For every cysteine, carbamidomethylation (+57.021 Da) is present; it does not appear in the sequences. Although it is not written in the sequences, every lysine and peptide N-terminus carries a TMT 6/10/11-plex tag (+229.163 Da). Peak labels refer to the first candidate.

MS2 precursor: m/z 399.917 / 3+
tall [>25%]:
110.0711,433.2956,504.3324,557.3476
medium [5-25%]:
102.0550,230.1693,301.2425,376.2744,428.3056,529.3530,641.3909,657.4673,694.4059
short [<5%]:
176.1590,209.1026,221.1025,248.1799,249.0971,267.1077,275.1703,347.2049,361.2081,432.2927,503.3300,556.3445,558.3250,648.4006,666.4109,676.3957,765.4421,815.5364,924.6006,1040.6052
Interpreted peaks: 102.0550: imm E | 110.0711: imm H | 209.1026: HA internal | 230.1693: tag ion | 249.0971: EH-H2O internal | 267.1077: EH internal | 301.2425: a1 | 376.2744: y1 | 428.3056: b2 | 433.2956: y2 | 504.3324: y3 | 529.3530: a3 | 557.3476: b3 | 641.3909: y4 | 666.4109: a4 | 676.3957: b4-H2O | 694.4059: b4 | 765.4421: b5
First choice: VVEHAGK (confidence 0.99)
Modifications: only the fixed ones | Monoisotopic mass: 1196.7283 Da | Share of listed intensity explained: 89% | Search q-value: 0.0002 | Protein: U5 small nuclear ribonucleoprotein 200 kDa helicase (NEMVEDRAFT_v1g158557, A7RH22) | Position in protein: 712-718 | Species: Nematostella vectensis | Precursor neutral mass: 1196.729 Da | Residues the ladder does not order: V1-V2

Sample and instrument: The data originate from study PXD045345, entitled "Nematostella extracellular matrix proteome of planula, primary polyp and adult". The sample was taken from Nematostella vectensis. Cleaved with trypsin. The instrument used was Q Exactive.